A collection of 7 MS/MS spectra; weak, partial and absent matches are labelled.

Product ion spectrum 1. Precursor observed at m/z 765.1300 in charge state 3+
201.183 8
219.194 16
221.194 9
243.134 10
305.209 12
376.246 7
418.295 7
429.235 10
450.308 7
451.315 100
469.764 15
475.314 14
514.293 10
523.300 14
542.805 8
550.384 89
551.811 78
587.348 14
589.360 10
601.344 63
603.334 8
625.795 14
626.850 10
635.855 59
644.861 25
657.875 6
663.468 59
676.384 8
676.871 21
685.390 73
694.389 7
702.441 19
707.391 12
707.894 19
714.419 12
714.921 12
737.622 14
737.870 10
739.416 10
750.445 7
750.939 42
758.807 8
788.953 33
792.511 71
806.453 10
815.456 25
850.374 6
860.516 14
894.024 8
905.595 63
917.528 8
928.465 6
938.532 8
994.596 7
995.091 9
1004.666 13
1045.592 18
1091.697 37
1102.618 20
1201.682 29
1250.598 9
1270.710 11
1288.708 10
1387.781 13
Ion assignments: y1+ = 451.315, y2+ = 550.384, y3+ = 663.468, y4+ = 792.511, y5+ = 905.595, y6+ = 1004.666, y7+ = 1091.697, b1+ = 376.246, b2+ = 475.314, b3+ = 589.360, b4+ = 702.441, b6+ = 860.516, b7+ = 917.528, b8+ = 1045.592, b9+ = 1102.618, b10+ = 1201.682, b11+ = 1288.708, b12+ = 1387.781, b11-H2O+ = 1270.710, int LE = 243.134, int SVLE = 429.235, tag ion = 305.209
Peptide call: [+304.2054]-AVNLGTGQGVSVLELVK[+304.2054] as its M+1 isotope
P(correct): 99%
Mods: an iTRAQ 8-plex tag on the N-terminus and an iTRAQ 8-plex tag on K17
Molecular formula: C88[13C]14H178N26[15N]2O30
Calculated monoisotopic mass: 2291.3674 Da
From protein: UDP-glucose 4-epimerase (GALE1, B5Y3S0)
Location: 269-285

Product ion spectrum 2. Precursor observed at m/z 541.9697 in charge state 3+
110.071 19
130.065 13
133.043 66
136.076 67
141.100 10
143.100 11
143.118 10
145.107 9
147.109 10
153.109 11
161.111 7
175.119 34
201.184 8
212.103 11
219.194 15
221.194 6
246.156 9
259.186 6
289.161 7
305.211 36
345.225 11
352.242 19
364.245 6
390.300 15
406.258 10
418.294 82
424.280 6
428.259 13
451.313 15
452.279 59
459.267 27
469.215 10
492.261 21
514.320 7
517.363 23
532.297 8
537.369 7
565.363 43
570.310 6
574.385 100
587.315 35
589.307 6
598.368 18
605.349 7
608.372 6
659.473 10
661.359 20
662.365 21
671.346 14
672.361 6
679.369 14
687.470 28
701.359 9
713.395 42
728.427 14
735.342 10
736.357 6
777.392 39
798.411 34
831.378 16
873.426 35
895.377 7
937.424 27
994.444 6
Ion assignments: y1+ = 175.119, y2+ = 246.156, y3+ = 345.225, y4+ = 492.261, y5+ = 605.349, y6+ = 662.365, y7+ = 777.392, y8+ = 937.424, y8++ = 469.215, b1+ = 418.294, b2+ = 517.363, b3+ = 574.385, b4+ = 687.470, y4-CH4SO+ = 428.259, y6-CH4SO+ = 598.368, y7-CH4SO+ = 713.395, y8-CH4SO+ = 873.426, a1+ = 390.300, a4+ = 659.473, imm(C(cam)) = 133.043, tag ion = 305.211
Peptide call: [+304.2054]-IVGLC[+57.0215]N[+0.9840]GIM[+15.9949]VAR
P(correct): 99%
Mods: an iTRAQ 8-plex tag on the N-terminus, carbamidomethylation on C5, deamidation on N6 and oxidation on M9
Molecular formula: C62[13C]7H122N19[15N]O20S2
Calculated monoisotopic mass: 1622.8791 Da

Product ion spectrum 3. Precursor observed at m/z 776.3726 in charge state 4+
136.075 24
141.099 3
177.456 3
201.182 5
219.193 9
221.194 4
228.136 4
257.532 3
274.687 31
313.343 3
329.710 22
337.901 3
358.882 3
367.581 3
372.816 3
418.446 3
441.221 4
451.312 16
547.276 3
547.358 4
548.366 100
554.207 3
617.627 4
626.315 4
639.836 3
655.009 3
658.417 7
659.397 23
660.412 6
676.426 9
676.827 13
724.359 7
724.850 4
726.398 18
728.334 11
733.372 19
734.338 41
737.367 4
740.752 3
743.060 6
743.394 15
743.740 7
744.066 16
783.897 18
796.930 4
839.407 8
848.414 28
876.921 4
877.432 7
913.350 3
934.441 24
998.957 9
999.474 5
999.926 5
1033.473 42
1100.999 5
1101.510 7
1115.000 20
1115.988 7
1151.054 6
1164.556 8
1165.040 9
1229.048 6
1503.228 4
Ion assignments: y1+ = 451.312, y2+ = 548.366, y2++ = 274.687, y3+ = 676.426, b7++ = 547.276, b9++ = 626.315, b10++ = 676.827, b11++ = 733.372, b12++ = 783.897, b13++ = 848.414, b14++ = 876.921, b15++ = 934.441, b16++ = 998.957, y3-H2O+ = 658.417, y3-NH3+ = 659.397, b11-H2O++ = 724.359, b11-NH3++ = 724.850, b13-H2O++ = 839.407, b17-H3PO4++ = 1033.473, b18-H3PO4++ = 1115.000, imm(Y) = 136.075
Peptide call: [+304.2054]-ASREDETTGTLTEGDES[+79.9663]YVQPK[+304.2054] as its M+1 isotope
P(correct): 85%
Alternatives: [+304.2054]-ASREDETTGTLTEGDESY[+79.9663]VQPK[+304.2054] as its M+1 isotope [15%]
Mods: an iTRAQ 8-plex tag on the N-terminus, phosphorylation on S17 and an iTRAQ 8-plex tag on K22
Molecular formula: C113[13C]14H206N33[15N]2O52P
Calculated monoisotopic mass: 3100.4699 Da
From protein: PDZ domain-containing protein (PTTT1_LOCUS52271, A0A8J9TZE9)
Location: 251-272

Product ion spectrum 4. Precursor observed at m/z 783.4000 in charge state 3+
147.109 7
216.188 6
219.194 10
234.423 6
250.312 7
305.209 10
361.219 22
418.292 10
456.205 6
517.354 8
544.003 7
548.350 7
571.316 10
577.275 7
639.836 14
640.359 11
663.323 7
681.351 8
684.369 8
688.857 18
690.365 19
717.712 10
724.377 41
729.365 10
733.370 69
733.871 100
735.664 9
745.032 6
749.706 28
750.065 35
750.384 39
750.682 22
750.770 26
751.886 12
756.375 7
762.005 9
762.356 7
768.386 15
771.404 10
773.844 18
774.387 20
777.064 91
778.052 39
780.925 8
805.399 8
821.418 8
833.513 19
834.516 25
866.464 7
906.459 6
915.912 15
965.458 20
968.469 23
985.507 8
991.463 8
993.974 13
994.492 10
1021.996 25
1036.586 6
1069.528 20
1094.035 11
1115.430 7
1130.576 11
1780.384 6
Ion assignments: y3+ = 361.219, y7+ = 805.399, y8+ = 968.469, y9+ = 1069.528, y16++ = 915.912, y17++ = 965.458, b1+ = 418.292, b8++ = 571.316, b9++ = 639.836, b10++ = 690.365, precursor-H2O+++ = 777.064, tag ion = 305.209
Peptide call: [+304.2054]-LVGHTSQNHTYVETDSVR as its M+1 isotope
P(correct): 85%
Mods: an iTRAQ 8-plex tag on the N-terminus
Molecular formula: C93[13C]7H159N30[15N]O34
Calculated monoisotopic mass: 2346.1871 Da
From protein: Coatomer subunit delta (PTTT1_LOCUS35330, A0A8J9X741)
Location: 38-55

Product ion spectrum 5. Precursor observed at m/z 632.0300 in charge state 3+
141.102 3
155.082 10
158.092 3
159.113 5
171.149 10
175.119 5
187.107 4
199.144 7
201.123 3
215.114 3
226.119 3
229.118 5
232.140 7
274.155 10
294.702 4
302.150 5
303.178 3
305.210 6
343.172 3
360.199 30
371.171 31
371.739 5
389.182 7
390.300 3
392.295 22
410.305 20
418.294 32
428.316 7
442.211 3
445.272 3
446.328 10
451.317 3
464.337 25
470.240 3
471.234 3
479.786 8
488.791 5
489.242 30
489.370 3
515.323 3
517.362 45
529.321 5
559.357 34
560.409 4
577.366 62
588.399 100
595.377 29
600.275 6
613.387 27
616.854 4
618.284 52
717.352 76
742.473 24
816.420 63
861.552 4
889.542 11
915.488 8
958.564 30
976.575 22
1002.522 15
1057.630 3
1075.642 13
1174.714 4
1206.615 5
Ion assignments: y1+ = 175.119, y2+ = 232.140, y3+ = 303.178, y4+ = 360.199, y5+ = 489.242, y6+ = 618.284, y7+ = 717.352, y8+ = 816.420, y9+ = 915.488, y10+ = 1002.522, y12+ = 1206.615, b1+ = 418.294, b2+ = 517.362, b3+ = 588.399, b5+ = 742.473, b6+ = 889.542, b7+ = 976.575, b8+ = 1075.642, b9+ = 1174.714, y1-NH3+ = 158.092, y2-NH3+ = 215.114, y4-NH3+ = 343.172, y5-H2O+ = 471.234, y6-H2O+ = 600.275, b7-H2O+ = 958.564, b8-H2O+ = 1057.630, a1+ = 390.300, a2+ = 489.370, a3+ = 560.409, a6+ = 861.552, int PG = 155.082, int SV-CO = 159.113, int VV-CO = 171.149, int SV = 187.107, int VV = 199.144, int VE-CO = 201.123, int APG = 226.119, int VE = 229.118, int PGF = 302.150, int PGFS = 389.182, tag ion = 305.210
Peptide call: [+304.2054]-LVAPGFSVVVEEGAGR as its M+3 isotope
P(correct): 99%
Mods: an iTRAQ 8-plex tag on the N-terminus
Molecular formula: C78[13C]7H139N22[15N]O25
Calculated monoisotopic mass: 1890.0518 Da
From protein: proton-translocating NAD(P)(+) transhydrogenase (PTTT1_LOCUS33741, A0A8J9T9P8)
Location: 78-93

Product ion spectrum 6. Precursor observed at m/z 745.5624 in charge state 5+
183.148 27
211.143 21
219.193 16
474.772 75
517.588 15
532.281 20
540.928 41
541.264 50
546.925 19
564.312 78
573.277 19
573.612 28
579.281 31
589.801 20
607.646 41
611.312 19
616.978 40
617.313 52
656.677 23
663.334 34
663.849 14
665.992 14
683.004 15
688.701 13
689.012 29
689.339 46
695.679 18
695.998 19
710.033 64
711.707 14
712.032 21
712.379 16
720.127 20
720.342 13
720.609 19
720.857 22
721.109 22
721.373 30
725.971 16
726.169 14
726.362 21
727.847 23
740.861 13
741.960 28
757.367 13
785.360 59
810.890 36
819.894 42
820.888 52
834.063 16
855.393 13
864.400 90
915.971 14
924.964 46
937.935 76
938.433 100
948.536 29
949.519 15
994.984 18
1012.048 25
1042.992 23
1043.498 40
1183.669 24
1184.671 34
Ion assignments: y5+ = 948.536, y5++ = 474.772, y6++ = 532.281, y7++ = 589.801, y8++ = 663.334, y9++ = 727.847, y10++ = 785.360, y11++ = 820.888, y12++ = 864.400, y13++ = 937.935, y15++ = 1042.992, y15+++ = 695.679, b10++ = 740.861, b12++ = 819.894, b12+++ = 546.925, b13+++ = 579.281, b14++ = 924.964, b14+++ = 616.978, b15+++ = 665.992, y12-H2O++ = 855.393, b3-H3PO4+ = 617.313, b7-H3PO4++ = 564.312, b12-H2O++ = 810.890, b14-H2O++ = 915.971, b15-H3PO4++ = 949.519, precursor-NH3^5 = 741.960, int PI-CO = 183.148, int PI = 211.143, y13++ 13C = 938.433, y15++ 13C = 1043.498
Peptide call: [+304.2054]-ES[+79.9663]NRPRTPGTSAPIFSADEFDDPDK[+304.2054]ER as its M+1 isotope
P(correct): 50%
Alternatives: [+304.2054]-ESNRPRT[+79.9663]PGTSAPIFSADEFDDPDK[+304.2054]ER as its M+1 isotope [45%]
From protein: Uncharacterized protein (PTTT1_LOCUS9340, A0A8J9S465)
Location: 73-99

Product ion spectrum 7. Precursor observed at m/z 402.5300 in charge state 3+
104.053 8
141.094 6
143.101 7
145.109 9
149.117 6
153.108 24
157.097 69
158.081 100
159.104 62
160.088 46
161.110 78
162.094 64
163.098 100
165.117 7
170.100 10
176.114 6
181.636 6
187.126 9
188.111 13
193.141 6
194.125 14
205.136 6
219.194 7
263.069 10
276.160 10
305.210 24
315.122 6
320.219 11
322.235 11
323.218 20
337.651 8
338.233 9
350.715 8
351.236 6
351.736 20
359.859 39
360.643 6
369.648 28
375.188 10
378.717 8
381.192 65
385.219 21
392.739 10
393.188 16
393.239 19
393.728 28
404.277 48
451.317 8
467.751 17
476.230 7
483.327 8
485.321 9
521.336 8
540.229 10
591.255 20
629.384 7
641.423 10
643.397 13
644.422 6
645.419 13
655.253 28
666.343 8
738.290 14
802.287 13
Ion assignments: -
Peptide call: none found

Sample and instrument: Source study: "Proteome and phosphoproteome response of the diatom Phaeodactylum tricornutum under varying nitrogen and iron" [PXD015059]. The sample comes from Phaeodactylum tricornutum. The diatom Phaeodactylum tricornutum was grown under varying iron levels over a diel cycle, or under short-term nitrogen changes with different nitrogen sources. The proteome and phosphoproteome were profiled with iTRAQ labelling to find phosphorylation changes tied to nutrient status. Digested with trypsin. Acquired on LTQ Orbitrap Velos.